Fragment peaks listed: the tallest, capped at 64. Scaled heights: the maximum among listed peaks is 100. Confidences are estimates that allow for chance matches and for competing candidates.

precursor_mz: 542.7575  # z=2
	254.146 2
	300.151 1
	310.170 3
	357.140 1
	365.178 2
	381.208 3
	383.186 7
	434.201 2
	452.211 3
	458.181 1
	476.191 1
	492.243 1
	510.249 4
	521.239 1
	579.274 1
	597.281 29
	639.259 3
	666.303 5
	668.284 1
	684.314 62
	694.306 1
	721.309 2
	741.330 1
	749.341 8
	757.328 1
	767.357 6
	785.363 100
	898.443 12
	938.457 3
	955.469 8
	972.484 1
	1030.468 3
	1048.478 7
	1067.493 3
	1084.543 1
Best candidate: EGITSSEAYK - very strong
Modifications: none
Calculated monoisotopic mass: 1083.5084 Da
Precursor mass error: -7.3 ppm
Matched intensity: 84%
Backbone bonds with an ion: 8 of 9
Protein's organism: Periconia digitata
Residues the ladder does not order: Y9-K10
Peak assignments: y2 = 310.170, y3 = 381.208, y4 = 510.249, y5 = 597.281, y6 = 684.314, y7 = 785.363, y8 = 898.443, y9 = 955.469, b3 = 300.151, y4-H2O = 492.243, y5-H2O = 579.274, y6-H2O = 666.303, y7-H2O = 767.357, b4-H2O = 383.186, b8-H2O = 757.328

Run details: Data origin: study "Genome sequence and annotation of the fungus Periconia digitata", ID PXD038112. Sample source (organism): Periconia digitata. The sample: strain: Y3 (CNCM I-4278); material: mycelium. Enzymatic digestion was performed using trypsin. Spectrometer: timsTOF Pro.